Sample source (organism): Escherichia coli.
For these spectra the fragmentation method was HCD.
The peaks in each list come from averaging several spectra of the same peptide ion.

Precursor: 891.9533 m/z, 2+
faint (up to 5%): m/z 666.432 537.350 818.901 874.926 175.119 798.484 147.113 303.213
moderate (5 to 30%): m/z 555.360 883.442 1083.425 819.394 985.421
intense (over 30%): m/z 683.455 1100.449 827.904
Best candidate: WNNNRNGEDPVAIRK
Match confidence: fairly high, 90%
Also possible: n/a
Modified residues: none | Molecular formula: C75H119N27O24 | Protein match: Succinate dehydrogenase flavoprotein subunit (sdhA, P0AC41) | Position in protein: 447-461 | Residues the ladder does not order: W1-E8, P10-I13
Fragment assignments: y1 = 147.113, y2 = 303.213, y6 = 683.455, y7 = 798.484, b8 = 985.421, b9 = 1100.449, b14^2 = 818.901, y6-NH3 = 666.432, b9-NH3 = 1083.425, precursor-NH3^2 = 883.442, PVAIR internal = 537.350, b14^2+i = 819.394